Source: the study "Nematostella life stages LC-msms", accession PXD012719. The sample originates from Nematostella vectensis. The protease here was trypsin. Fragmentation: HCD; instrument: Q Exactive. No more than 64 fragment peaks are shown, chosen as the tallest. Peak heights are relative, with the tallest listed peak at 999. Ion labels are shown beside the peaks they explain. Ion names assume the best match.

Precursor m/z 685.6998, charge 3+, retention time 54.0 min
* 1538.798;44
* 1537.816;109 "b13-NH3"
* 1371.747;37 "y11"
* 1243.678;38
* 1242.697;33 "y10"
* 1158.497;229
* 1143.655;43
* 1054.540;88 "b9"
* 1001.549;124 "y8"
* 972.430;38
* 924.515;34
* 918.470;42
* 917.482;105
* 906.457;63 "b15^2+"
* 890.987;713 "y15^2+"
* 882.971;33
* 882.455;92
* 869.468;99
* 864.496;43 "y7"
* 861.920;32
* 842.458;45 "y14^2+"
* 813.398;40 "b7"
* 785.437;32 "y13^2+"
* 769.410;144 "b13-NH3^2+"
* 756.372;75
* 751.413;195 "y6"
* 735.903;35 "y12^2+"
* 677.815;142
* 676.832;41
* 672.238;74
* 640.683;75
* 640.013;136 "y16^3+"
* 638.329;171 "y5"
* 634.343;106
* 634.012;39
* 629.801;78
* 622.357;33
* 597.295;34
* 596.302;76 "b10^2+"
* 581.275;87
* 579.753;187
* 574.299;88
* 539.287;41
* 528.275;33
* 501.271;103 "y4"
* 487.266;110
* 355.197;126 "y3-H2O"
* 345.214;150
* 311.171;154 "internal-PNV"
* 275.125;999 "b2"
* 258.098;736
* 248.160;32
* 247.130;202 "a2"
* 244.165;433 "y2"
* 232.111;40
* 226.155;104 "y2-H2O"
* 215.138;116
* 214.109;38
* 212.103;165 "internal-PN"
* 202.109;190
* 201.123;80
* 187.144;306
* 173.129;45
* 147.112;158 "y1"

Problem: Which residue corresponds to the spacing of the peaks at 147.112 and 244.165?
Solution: The gap comes to 97.053. The residue that fits is proline (P), residue mass 97.053.

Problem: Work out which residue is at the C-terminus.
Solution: K, lysine.

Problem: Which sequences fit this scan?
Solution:
* HHPNVVELQHILHQEPK 0.99